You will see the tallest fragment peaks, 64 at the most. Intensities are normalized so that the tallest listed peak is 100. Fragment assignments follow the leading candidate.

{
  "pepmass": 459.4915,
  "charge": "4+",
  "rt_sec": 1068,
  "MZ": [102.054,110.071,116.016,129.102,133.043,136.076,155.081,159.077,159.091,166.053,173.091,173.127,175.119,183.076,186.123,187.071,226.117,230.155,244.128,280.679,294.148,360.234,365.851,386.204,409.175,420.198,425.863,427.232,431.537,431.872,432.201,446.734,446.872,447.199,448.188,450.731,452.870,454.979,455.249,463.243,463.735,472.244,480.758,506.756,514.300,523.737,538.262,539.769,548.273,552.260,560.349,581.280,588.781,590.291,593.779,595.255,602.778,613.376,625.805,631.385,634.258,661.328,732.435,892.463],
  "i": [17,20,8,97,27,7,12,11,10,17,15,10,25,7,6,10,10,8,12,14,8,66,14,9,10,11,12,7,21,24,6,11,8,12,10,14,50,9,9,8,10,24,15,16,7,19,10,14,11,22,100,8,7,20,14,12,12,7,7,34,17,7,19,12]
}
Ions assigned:
y1 +R 175.119
y3 +GK 360.234
y4++ +V 230.155
y5 +T 560.349
y5++ 280.679
y6 +A 631.385
y7 +T 732.435
y8 +C(+57.02) 892.463
y8++ 446.734
y10++ +GE 539.769
y11++ +T 590.291
y12++ +A 625.805
y13++ +A 661.328
b2 +KD 244.128
b4 +AA 386.204
b5 +K 514.300
b10++ 472.244
b11++ +C(+57.02) 552.260
b12++ +T 602.778
y6-H2O 613.376
y11-H2O++ 581.280
b2-H2O 226.117
b10-H2O++ 463.243
b10-NH3++ 463.735
b12-H2O++ 593.779
int. AT-H2O 155.081
int. TG 159.077
int. AT 173.091
int. GK 186.123
int. DA 187.071
Imm-E 102.054
Imm-C(cam) 133.043
Proposed sequence: KDAAKAATGEC(+57.02)TATVGKR
Confidence: near certain
Formula: C74H131N25O27S | Calculated monoisotopic mass: 1833.9367 Da | Precursor error: +0.1 ppm | Intensity explained: 53% | Backbone bonds with an ion: 13 of 17 | Protein match: Kininogen-1 (KNG1, P01042) | Protein positions: 97-114 | Species: Homo sapiens | Stretches of unproven order: K1-D2, G9-E10, G16-K17

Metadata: The specimen is from Homo sapiens. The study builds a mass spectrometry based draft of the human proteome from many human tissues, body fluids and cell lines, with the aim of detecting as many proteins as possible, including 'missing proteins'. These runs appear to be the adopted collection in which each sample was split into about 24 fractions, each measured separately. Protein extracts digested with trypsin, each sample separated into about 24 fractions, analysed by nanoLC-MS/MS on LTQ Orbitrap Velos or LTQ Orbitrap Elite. Tandem mass spectra were obtained by HCD.